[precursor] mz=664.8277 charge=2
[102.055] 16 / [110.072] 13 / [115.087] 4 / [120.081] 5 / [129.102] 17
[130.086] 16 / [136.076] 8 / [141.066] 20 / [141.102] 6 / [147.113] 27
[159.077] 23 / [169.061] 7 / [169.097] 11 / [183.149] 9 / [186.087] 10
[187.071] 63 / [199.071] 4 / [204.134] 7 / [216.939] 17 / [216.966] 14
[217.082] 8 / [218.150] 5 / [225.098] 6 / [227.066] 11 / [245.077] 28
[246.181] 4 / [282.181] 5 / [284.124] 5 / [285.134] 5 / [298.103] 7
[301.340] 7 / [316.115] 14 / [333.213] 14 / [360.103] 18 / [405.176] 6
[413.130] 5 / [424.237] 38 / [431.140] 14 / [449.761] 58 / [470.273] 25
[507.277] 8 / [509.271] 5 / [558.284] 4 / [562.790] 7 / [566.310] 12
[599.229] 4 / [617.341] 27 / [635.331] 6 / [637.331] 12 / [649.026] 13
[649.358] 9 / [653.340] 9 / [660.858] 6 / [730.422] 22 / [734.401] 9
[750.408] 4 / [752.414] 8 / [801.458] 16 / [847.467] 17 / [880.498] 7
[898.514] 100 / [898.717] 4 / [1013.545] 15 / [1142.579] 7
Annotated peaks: 147.113 is y(1); 246.181 is y(2); 333.213 is y(3); 470.273 is y(4); 617.341 is y(5); 730.422 is y(6); 801.458 is y(7); 898.514 is y(8); 449.761 is y(8) 2+; 1013.545 is y(9); 507.277 is y(9) 2+; 1142.579 is y(10); 187.071 is b(2); 316.115 is b(3); 431.140 is b(4); 599.229 is b(6); 129.102 is y(1)-H2O; 130.086 is y(1)-NH3; 880.498 is y(8)-H2O; 562.790 is y(10)-H2O 2+; 169.061 is b(2)-H2O; 298.103 is b(3)-H2O; 413.130 is b(4)-H2O; 159.077 is a(2); 141.102 is internal PA-CO; 169.097 is internal PA; 217.082 is internal DE-CO; 225.098 is internal HS; 227.066 is internal DE-H2O; 245.077 is internal DE; 282.181 is internal PAL; 284.124 is internal DPA; 285.134 is internal FH; 360.103 is internal DED; 566.310 is internal PALFH; 653.340 is internal PALFHS; 102.055 is immonium E; 110.072 is immonium H; 120.081 is immonium F
Top candidate: ADEDPALFHSVK, firm
PTMs: none | Chemical formula: C59H89N15O20 | Monoisotopic mass: 1327.6408 Da | From protein: Phosphatidylinositol transfer protein beta isoform (Pitpnb, P53811) | Neutral mass: 1327.641 Da | Order not fixed by the main ion series: A1-D2

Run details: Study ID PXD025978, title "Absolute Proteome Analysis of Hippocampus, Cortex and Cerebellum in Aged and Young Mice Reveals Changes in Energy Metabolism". Species: Mus musculus. Experimental condition: strain: C57BL/10J; extract: SDS lysate, MED FASP LysC and trypsin digest. Proteins were subjected to digestion with trypsin. The instrument in this experiment was Q Exactive HF; ions were fragmented by HCD.